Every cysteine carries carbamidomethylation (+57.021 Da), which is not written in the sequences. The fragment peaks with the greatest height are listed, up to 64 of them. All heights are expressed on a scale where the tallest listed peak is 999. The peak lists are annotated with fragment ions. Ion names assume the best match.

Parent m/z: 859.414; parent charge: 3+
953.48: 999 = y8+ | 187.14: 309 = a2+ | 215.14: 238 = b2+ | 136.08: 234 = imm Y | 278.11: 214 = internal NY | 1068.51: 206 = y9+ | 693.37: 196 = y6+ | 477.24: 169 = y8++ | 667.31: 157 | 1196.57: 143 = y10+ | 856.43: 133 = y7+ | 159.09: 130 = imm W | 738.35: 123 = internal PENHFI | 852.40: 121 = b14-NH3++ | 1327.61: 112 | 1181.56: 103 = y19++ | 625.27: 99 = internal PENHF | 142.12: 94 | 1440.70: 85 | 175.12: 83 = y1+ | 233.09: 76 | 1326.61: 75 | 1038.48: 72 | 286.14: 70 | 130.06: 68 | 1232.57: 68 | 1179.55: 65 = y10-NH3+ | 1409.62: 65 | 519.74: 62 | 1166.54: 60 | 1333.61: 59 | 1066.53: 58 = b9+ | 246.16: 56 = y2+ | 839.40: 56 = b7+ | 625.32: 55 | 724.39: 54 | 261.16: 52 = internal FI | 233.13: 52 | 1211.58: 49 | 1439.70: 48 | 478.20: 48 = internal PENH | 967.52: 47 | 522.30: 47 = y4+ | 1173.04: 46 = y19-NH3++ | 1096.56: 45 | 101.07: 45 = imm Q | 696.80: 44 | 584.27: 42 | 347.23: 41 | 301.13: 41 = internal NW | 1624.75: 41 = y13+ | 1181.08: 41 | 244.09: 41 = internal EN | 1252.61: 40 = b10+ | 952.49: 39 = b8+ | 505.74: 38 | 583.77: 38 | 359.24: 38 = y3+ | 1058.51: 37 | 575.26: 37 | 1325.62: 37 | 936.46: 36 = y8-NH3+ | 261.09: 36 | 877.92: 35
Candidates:
#1 ITPENHFINWQQDPYGNYLAR [99%]
Modified residues: none
Theoretical neutral mass: 2575.2244 Da
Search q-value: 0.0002
Precursor neutral mass: 2575.220 Da
Stretches of unproven order: I1-T2, P3-F7, G16-N17

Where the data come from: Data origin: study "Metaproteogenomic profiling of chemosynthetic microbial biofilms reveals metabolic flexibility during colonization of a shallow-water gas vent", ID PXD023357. Digestion: trypsin.